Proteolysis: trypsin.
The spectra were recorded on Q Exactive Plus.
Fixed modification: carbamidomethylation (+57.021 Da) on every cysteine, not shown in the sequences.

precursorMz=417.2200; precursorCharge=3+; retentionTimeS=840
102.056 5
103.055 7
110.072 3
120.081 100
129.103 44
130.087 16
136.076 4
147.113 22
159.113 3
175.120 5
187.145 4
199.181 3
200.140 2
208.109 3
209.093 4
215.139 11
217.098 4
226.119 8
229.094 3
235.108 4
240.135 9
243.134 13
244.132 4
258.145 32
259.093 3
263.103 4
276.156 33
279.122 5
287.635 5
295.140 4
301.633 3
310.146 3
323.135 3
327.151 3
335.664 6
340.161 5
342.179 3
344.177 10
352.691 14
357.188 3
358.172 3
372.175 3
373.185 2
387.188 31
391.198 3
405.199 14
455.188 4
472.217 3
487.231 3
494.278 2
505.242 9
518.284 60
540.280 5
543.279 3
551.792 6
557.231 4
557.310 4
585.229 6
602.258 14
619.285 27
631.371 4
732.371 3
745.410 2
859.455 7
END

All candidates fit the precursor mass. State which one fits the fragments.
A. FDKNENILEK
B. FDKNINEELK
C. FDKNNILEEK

Answer: C, FDKNNILEEK. b and y ions matched: 9 for A, 10 for B and 15 for C.

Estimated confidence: 99%
Peaks accounted for:
ion	m/z
imm F	120.081
y4	518.284
y1-H2O	129.103
y2	276.156
y2-H2O	258.145
y3-H2O	387.188
b5	619.285
y1	147.113
y1-NH3	130.087
b5-NH3	602.258
y3	405.199
int(LE)	243.134
int(LE-CO)	215.139
b4	505.242
y7	859.455
y9(2+)	551.792
imm E	102.056
a2	235.108
int(DK)	244.132
b2	263.103
y5	631.371
b5-NH3(2+)	301.633
y9-NH3(2+)	543.279
b4-H2O	487.231
b5(2+)	310.146
int(EE)	259.093
int(LEE)	372.175
int(NN)	229.094
b3	391.198
int(NNI)	342.179
int(KNN)	357.188
b6	732.371
b6-NH3(2+)	358.172
int(DKNN)	472.217
y6	745.410
b3-H2O	373.185
y8(2+)	494.278